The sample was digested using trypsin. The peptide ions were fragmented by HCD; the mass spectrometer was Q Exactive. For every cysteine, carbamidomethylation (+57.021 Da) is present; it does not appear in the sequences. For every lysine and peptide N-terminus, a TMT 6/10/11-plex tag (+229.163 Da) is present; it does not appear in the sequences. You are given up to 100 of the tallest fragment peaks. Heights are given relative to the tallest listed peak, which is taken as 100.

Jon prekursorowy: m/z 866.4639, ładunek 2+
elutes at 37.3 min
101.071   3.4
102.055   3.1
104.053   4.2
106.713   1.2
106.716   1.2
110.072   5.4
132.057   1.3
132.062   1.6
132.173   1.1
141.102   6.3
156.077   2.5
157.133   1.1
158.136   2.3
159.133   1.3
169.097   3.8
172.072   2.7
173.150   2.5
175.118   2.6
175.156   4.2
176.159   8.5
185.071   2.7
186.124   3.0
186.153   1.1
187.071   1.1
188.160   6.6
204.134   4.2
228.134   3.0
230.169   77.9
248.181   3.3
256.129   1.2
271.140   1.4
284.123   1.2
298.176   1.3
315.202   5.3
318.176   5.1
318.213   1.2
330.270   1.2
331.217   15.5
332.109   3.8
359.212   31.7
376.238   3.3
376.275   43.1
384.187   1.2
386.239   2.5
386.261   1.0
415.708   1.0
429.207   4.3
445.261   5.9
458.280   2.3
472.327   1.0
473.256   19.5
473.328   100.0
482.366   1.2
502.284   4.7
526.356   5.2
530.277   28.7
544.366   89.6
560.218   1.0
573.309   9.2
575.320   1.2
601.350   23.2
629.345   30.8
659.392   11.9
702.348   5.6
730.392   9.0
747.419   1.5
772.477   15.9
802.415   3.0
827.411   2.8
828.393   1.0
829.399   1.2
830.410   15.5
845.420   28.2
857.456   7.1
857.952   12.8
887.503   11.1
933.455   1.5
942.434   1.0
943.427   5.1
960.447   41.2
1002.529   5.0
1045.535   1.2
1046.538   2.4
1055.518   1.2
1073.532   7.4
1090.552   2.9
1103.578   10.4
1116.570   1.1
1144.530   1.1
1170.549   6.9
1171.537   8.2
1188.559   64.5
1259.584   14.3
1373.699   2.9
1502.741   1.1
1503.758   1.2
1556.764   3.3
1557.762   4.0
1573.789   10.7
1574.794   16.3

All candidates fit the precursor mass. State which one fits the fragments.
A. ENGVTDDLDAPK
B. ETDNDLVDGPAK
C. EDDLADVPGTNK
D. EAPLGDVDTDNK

A, that is, ENGVTDDLDAPK. b and y ion matches: 19 for A, 5 for B, 4 for C and 3 for D.

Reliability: near certain, 99%
Ion assignments:
y(1): 376.28
y(2): 473.33
y(3): 544.37
y(4): 659.39
y(5): 772.48
y(6): 887.50
y(7): 1002.53
y(8): 1103.58
y(11): 1373.70
b(1): 359.21
b(2): 473.26
b(3): 530.28
b(4): 629.35
b(5): 730.39
b(6): 845.42
b(7): 960.45
b(8): 1073.53
b(9): 1188.56
b(10): 1259.58
y(3)-H2O: 526.36
b(6)-H2O: 827.41
b(6)-NH3: 828.39
b(7)-H2O: 942.43
b(7)-NH3: 943.43
b(8)-H2O: 1055.52
b(9)-H2O: 1170.55
b(9)-NH3: 1171.54
a(1): 331.22
a(2): 445.26
a(3): 502.28
a(4): 601.35
a(8): 1045.54
parent-H2O^2+: 857.46
parent-NH3^2+: 857.95
AP-CO internal: 141.10
AP internal: 169.10
NG internal: 172.07
DA internal: 187.07
NGV internal: 271.14
DAP internal: 284.12
TDD internal: 332.11
imm E: 102.06
intact tag: 230.17